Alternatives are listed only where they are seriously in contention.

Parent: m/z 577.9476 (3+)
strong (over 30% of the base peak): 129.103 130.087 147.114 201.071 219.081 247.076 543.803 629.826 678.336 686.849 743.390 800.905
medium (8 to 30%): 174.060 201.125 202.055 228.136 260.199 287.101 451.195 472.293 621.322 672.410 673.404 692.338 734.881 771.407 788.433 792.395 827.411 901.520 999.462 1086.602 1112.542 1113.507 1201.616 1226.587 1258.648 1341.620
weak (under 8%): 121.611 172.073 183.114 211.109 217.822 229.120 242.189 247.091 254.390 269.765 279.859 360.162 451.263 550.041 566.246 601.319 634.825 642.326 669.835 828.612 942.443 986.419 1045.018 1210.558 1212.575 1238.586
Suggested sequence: MDLNGDGQIDRQELK
Conf.: near certain, 99%
Modified residues: none
Chemical formula: C70H118N22O27S
Theoretical neutral mass: 1730.8257 Da
Precursor mass error: -2.8 ppm
Cleavages seen: 11 of 14
From protein: Reticulocalbin-3 (LOC113501104, A0A7E5WB83)
Protein's organism: Trichoplusia ni
Stretches of unproven order: G7-Q8, R11-E13
Peaks accounted for:
b(2)	247.076
y(12) 2+	686.849
y(11) 2+	629.826
y(1)	147.114
a(2)	219.081
y(14) 2+	800.905
y(9) 2+	543.803
y(13) 2+	743.390
y(12)-NH3 2+	678.336
y(1)-H2O	129.103
y(1)-NH3	130.087
int. DL-CO	201.125
y(2)	260.199
y(9)	1086.602
y(5)	673.404
y(6)	788.433
y(7)	901.520
y(13)-NH3 2+	734.881
y(14)-NH3 2+	792.395
int. NGD	287.101
y(11)	1258.648
y(10)	1201.616
y(6)-NH3	771.407
int. LN	228.136
int. DL	229.120
y(10) 2+	601.319
y(7) 2+	451.263
int. NG	172.073
b(3)	360.162
y(2)-H2O	242.189

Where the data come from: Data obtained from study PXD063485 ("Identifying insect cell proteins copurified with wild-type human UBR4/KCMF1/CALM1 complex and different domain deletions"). The sample was sourced from Trichoplusia ni. Sample details: strain: High Five cells; material: purified recombinant human UBR4/KCMF1/CALM1 complex with copurified insect proteins; extract: HisTrap affinity and size-exclusion purification. The proteins had been digested by trypsin. Instrument: Orbitrap Exploris 480, HCD.